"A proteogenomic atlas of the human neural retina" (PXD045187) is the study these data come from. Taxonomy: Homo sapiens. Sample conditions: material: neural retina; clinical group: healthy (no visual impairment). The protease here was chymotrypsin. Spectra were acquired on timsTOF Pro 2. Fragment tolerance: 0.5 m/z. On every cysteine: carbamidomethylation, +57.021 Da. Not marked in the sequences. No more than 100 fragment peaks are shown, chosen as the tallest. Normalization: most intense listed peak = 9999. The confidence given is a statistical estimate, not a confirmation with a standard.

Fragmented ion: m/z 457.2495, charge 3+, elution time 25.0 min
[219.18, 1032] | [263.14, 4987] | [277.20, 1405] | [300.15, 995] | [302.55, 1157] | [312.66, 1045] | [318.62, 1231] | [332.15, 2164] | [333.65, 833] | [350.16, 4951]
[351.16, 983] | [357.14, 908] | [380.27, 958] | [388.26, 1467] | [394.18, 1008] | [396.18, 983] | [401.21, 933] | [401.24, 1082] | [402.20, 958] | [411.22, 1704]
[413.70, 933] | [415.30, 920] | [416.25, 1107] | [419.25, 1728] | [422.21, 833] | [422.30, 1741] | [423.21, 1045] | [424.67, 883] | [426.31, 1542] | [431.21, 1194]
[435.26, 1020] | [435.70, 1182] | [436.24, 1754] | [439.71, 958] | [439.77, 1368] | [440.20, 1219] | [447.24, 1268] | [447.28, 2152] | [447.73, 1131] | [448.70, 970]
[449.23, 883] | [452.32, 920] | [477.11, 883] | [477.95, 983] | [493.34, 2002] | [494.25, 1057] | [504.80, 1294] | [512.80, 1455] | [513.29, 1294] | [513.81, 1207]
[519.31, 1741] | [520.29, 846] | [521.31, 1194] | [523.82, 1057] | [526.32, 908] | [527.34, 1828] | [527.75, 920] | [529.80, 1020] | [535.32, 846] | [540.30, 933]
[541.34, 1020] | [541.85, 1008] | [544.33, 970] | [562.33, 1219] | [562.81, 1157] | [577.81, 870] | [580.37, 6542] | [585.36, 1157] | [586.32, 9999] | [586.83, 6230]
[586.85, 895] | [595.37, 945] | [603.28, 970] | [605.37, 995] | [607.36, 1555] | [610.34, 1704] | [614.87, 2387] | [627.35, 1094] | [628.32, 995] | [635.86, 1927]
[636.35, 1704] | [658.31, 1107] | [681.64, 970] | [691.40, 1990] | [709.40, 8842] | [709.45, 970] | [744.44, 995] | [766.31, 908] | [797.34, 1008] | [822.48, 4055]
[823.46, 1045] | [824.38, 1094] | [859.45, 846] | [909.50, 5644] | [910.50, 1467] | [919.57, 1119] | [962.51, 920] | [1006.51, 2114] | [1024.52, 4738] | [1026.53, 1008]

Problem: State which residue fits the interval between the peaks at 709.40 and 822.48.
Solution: The gap amounts to 113.08; the matching residue is leucine or isoleucine (L/I) at residue mass 113.08.

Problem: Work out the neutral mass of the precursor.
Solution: Mass (neutral) 1368.727 Da, computed as (m/z − 1.00728) × 3.

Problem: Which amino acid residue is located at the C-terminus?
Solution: The residue is phenylalanine (F).

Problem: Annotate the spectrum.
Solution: y3 (422.30); y4 (493.34); y5 (580.37); y6 (709.40); y7 (822.48); y8 (909.50); y9 (1024.52); y9++ (512.80); y10++ (586.32); y11++ (635.86); y2-NH3 (277.20); y5-H2O (562.33); y7 isotope (823.46); y8 isotope (910.50)

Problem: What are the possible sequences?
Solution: VVFDSIESAKKF
How sure: 99%

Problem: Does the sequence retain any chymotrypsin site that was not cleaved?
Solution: After F3; 1 in total.